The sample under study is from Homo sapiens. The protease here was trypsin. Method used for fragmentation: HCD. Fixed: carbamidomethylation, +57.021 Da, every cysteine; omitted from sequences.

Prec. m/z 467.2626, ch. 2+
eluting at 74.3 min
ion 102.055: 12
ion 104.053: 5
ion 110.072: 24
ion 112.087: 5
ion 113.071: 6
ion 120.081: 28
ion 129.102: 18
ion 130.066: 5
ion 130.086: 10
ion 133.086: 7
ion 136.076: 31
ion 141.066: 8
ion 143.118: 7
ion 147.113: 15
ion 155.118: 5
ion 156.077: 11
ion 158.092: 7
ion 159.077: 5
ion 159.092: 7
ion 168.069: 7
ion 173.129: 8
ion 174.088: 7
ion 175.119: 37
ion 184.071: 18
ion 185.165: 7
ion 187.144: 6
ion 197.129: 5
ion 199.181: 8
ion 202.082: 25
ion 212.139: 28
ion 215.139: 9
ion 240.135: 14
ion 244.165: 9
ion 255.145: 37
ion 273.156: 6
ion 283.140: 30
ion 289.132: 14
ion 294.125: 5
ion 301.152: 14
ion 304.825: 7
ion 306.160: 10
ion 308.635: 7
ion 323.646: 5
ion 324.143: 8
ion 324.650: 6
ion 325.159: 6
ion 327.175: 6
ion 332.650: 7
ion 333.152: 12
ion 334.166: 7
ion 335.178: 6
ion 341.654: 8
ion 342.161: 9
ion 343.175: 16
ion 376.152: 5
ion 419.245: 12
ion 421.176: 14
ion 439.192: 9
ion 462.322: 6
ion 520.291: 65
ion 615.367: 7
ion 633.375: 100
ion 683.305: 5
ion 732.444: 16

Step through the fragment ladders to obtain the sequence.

The precursor has m/z 467.2626 and charge 2+, which gives a neutral mass of 932.511 Da.

y series read C-terminus first; origin at water plus a proton (19.018):
y1 175.119: +156.101 = R
y2 306.160: +131.041 = M
y3 419.245: +113.085 = L/I
y4 520.291: +101.046 = T
y5 633.375: +113.084 = L/I
y6 732.444: +99.069 = V
From: last y ion; to: whole peptide (MH+); difference: 201.07 = tentatively N + S, order unknown

For the b series, read from the N-terminus and start from a proton (1.007):
b2 202.082: +201.075 = tentatively N + S, order unknown
b3 301.152: +99.070 = V

Reading, N- to C-terminus: [201.075 Da]VLTLMR (unresolved stretches are given as masses). Mass does not tell L from I, so L stands for either.

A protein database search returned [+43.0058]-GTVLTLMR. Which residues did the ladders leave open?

[+43.0058]-GT accounts for the 201.075 gap (calc. 201.075).
Calculated mass 932.511 Da; observed 932.511 Da.

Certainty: firm
Marked peaks:
104.053 M immonium
112.087 R-NH3 immonium
158.092 y1-NH3
174.088 a2
175.119 y1
184.071 b2-H2O
187.144 int LT-CO
197.129 int LT-H2O
202.082 b2
215.139 int LT
273.156 a3
283.140 b3-H2O
289.132 y2-NH3
301.152 b3
306.160 y2
419.245 y3
520.291 y4
615.367 y5-H2O
633.375 y5
732.444 y6